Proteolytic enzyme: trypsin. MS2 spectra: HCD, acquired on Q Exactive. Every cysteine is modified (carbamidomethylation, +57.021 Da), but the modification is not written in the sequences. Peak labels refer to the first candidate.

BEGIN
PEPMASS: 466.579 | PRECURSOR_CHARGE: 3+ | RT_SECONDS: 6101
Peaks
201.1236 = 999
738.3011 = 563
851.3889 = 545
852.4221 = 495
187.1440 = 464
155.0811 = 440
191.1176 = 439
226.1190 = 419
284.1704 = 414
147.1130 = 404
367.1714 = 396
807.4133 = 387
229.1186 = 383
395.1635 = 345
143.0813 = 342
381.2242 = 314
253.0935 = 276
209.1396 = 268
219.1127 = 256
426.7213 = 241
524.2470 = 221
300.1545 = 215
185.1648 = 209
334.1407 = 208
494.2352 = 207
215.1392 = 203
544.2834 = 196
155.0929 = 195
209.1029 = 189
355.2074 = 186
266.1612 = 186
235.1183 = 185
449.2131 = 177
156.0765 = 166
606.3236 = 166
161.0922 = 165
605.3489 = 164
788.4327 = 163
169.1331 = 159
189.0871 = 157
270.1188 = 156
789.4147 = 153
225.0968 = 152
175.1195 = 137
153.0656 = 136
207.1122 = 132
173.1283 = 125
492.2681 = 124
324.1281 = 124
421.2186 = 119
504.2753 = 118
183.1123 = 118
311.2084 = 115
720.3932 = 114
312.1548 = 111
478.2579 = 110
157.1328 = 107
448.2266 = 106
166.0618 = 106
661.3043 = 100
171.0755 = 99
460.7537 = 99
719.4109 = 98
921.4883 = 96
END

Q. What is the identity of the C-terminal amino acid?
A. The residue is lysine (K).

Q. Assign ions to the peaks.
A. 147.1130 [y1] | 284.1704 [y2] | 381.2242 [y3] | 191.1176 [y3²⁺] | 426.7213 [y7²⁺] | 219.1127 [b2] | 334.1407 [b3] | 266.1612 [y2-H2O]

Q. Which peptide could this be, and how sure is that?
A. FADIVPM[+15.9949]NLPHK [95%]

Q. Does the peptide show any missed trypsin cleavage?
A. No site was missed.

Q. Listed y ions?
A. y1, y2, y3 and y7.

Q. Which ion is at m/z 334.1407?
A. For m/z 334.1407, the assignment is b3: the first 3 residues (FAD), charge 1+.